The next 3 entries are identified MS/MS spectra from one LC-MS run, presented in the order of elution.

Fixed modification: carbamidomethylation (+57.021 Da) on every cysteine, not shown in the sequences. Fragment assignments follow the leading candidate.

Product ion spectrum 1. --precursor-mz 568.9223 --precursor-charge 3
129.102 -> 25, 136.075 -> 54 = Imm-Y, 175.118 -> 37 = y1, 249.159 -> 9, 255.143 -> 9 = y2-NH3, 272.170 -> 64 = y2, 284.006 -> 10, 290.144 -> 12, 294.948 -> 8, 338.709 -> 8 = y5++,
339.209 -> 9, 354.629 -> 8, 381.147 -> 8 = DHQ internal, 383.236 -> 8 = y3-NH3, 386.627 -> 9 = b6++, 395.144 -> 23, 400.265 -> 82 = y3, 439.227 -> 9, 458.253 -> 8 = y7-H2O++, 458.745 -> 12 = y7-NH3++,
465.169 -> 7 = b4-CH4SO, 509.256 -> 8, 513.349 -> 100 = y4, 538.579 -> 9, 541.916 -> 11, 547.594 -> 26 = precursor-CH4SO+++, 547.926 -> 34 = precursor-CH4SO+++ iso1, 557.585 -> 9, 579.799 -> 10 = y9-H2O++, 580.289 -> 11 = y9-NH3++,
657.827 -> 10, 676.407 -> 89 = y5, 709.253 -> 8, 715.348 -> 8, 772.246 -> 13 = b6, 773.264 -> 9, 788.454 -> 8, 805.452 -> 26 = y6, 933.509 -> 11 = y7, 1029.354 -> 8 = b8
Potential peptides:
* M(ox)EDHQDQEYIKPR, 99%
Bonds covered: 7 of 12 | Species: Homo sapiens

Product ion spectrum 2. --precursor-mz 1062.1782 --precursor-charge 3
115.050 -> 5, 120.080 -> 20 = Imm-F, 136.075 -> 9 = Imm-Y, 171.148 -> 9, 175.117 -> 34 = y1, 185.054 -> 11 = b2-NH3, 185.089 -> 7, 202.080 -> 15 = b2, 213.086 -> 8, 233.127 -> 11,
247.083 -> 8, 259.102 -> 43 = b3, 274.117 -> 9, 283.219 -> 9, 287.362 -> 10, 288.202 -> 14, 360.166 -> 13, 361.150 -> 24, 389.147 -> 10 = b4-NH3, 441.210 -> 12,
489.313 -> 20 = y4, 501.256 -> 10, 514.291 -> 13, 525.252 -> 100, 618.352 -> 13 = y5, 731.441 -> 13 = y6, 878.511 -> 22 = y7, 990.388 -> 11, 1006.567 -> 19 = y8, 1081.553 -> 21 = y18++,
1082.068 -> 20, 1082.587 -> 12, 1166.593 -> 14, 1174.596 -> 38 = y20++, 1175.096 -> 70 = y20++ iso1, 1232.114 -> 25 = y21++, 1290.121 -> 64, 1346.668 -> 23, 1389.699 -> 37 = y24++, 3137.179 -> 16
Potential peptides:
* SNGFSLDDGELRPYNEPTNAQFLESVKR via the M+1 peak, 85%
* other, 15%
Bonds covered: 12 of 27 | Species: Homo sapiens

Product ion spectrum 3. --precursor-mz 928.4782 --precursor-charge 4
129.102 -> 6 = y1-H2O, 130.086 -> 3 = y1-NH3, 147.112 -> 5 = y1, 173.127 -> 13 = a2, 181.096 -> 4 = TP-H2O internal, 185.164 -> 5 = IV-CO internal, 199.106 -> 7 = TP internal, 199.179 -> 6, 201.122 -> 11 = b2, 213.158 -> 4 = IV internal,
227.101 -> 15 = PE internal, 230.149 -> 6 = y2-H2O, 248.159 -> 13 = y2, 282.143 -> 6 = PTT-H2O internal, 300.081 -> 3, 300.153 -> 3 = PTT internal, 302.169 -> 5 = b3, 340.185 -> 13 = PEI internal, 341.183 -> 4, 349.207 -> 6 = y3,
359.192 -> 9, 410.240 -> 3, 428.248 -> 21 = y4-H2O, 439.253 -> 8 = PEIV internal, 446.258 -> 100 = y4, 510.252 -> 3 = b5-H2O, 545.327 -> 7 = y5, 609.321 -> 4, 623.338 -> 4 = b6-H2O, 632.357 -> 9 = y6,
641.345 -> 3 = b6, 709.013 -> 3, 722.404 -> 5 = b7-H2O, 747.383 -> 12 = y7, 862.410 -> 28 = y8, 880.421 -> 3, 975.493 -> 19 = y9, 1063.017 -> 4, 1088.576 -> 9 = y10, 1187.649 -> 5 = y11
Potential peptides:
* SLTPEIVSTPSSPEEEDKSILNAVVLIDDSVPTTK, 90%
Bonds covered: 14 of 34 | Species: Homo sapiens

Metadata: Sample organism: Homo sapiens. Fragmented using HCD.